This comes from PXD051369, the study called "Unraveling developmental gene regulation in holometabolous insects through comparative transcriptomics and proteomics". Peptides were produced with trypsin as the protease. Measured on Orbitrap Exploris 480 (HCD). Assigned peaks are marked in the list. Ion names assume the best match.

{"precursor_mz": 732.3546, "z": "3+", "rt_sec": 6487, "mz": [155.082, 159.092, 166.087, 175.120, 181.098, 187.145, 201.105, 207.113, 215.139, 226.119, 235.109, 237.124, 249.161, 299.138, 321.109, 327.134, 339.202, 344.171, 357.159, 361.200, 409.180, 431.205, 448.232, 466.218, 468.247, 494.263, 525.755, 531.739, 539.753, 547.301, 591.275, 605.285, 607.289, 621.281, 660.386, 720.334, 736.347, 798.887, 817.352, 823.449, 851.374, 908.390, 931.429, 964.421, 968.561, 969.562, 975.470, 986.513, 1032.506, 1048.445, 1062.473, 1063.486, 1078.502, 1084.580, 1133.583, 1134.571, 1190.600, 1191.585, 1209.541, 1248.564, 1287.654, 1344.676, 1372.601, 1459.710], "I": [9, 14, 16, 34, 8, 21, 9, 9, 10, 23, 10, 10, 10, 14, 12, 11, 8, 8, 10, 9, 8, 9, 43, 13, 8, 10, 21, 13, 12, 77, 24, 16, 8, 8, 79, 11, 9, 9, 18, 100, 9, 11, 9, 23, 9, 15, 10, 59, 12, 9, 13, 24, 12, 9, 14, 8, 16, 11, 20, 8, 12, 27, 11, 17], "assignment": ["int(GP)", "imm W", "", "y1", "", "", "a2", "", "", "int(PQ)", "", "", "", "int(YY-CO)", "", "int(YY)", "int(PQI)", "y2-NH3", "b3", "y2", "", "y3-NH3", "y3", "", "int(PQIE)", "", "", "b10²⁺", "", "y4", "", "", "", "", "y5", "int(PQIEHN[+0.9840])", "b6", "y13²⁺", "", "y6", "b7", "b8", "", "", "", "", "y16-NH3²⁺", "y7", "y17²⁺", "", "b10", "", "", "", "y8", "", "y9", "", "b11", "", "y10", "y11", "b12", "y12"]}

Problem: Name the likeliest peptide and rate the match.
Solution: MPQIEHN[+0.9840]GPGFYYLVSWR (99%)

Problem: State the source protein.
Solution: Hemolin (A0A8R2QR76), residues 731 to 748 (not unique: other genes encoding it, 3).